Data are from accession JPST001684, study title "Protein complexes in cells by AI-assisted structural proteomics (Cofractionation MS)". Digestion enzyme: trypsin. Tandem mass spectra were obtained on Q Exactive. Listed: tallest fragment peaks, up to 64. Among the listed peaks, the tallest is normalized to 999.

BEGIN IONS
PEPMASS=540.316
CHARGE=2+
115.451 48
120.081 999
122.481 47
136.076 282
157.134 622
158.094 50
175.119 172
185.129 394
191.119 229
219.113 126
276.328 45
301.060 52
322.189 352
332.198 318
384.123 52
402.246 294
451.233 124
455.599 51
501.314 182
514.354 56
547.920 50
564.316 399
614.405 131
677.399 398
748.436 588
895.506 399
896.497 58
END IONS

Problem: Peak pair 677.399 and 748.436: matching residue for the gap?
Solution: Here the gap is 71.037, a match for alanine (A) with its residue mass of 71.037.

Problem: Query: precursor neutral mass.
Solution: A neutral mass of 1078.617 Da follows from (m/z − 1.00728) × 2.

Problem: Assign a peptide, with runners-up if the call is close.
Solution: ALFAILEFR (almost certain)

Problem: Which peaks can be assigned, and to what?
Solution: 120.081 imm F, 157.134 a(2)+, 158.094 y(1)-NH3+, 175.119 y(1)+, 185.129 b(2)+, 191.119 FA-CO internal, 219.113 FA internal, 322.189 y(2)+, 332.198 b(3)+, 451.233 y(3)+, 564.316 y(4)+, 677.399 y(5)+, 748.436 y(6)+, 895.506 y(7)+

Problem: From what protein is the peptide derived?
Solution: Uncharacterized HTH-type transcriptional regulator YhgD (yhgD, P32398), residues 84 to 92.

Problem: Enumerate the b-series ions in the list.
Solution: b2 and b3.

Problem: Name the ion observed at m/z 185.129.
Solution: m/z 185.129 is due to b(2)+, that is, the first 2 residues (AL), charge 1+.

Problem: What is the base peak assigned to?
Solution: m/z 120.081 is identified as imm F, representing the immonium ion of phenylalanine.